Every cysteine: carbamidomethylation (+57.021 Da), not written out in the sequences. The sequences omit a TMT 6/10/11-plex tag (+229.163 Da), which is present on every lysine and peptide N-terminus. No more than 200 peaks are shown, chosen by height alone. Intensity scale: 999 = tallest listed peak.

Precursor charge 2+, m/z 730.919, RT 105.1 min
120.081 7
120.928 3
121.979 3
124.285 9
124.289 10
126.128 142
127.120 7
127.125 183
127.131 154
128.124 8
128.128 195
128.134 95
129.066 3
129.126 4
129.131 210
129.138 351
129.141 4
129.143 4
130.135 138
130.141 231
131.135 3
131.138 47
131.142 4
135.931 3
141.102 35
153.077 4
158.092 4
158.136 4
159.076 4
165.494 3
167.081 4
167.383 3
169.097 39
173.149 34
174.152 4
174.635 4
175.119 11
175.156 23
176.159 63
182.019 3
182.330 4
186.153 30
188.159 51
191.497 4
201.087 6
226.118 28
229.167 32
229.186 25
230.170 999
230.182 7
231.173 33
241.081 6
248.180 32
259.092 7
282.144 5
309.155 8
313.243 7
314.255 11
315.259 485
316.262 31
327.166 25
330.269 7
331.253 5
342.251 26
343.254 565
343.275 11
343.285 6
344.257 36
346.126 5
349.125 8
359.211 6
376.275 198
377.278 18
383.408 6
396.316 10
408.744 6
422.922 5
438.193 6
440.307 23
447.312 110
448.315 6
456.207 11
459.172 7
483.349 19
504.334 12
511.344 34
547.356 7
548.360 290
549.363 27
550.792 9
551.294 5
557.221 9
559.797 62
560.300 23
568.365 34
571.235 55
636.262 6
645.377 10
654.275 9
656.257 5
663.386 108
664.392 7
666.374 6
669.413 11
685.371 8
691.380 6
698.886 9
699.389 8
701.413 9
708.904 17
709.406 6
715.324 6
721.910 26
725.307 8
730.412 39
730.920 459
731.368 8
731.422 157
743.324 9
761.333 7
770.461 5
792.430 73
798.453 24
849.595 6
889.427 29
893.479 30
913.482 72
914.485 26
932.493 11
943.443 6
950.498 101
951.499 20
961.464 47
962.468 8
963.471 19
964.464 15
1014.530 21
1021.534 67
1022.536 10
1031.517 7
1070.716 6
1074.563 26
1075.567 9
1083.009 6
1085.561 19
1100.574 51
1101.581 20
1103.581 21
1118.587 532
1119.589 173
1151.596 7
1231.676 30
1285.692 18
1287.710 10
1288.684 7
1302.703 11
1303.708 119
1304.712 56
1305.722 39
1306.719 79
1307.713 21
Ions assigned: y1+ +K at 376.28; y2+ +A at 447.31; y3+ +T at 548.36; y4+ +D at 663.39; y5+ +E at 792.43; y6+ +T at 893.48; y7+ +G at 950.50; y8+ +A at 1021.53; y9+ +P at 1118.59; y9++ at 559.80; b1+ +L at 343.25; b2+ +P at 440.31; b3+ +A at 511.34; b4+ +G at 568.37; b5+ +T at 669.41; b6+ +E at 798.45; b7+ +D at 913.48; b8+ +T at 1014.53; b9+ +A at 1085.56; y4-H2O+ at 645.38; y7-H2O+ at 932.49; y9-H2O+ at 1100.57; y9-H2O++ at 550.79; a1+ at 315.26; a3+ at 483.35; a6+ at 770.46; precursor-H2O++ at 721.91; precursor++ at 730.92; int(AG) at 129.07; int(PA-CO) at 141.10; int(GT) at 159.08; int(PA) at 169.10; int(PAG) at 226.12; int(PAGT) at 327.17; int(TED) at 346.13; int(PAGTE) at 456.21; int(PAGTED) at 571.24; cleaved tag at 230.17; reporter ion at 126.13; reporter ion at 127.12; reporter ion at 127.13; reporter ion at 127.13; reporter ion at 128.12; reporter ion at 128.13; reporter ion at 128.13; reporter ion at 129.13; reporter ion at 129.13; reporter ion at 129.14; reporter ion at 129.14; reporter ion at 129.14; reporter ion at 130.14; reporter ion at 130.14; reporter ion at 131.14; reporter ion at 131.14; reporter ion at 131.14; cleaved tag iso1 at 231.17; a1+ iso1 at 316.26; b1+ iso1 at 344.26; y1+ iso1 at 377.28; y2+ iso1 at 448.32; y3+ iso1 at 549.36; y9-H2O++ iso1 at 551.29; y9++ iso1 at 560.30; y4+ iso1 at 664.39; precursor++ iso1 at 731.42; b7+ iso1 at 914.49; y7+ iso1 at 951.50; y8+ iso1 at 1022.54; y9-H2O+ iso1 at 1101.58; y9+ iso1 at 1119.59
Proposed peptide: LPAGTEDTAK
Confidence in the match: 99%
PTMs: only the fixed ones | Backbone bonds with an ion: 9 of 9 | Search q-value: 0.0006 | Measured neutral mass: 1459.823 Da | Peptide ends: one end was not made by the enzyme

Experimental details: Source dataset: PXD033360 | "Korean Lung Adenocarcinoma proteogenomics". The sample was sourced from Homo sapiens. Sample conditions: material: lung tissue; clinical group: never-smoker lung adenocarcinoma without EGFR or ALK alteration; extract: tryptic peptides, high-pH reversed-phase fraction, global proteome; fraction: 10. Cleaved with trypsin. Note that the data were acquired on Q Exactive with HCD fragmentation.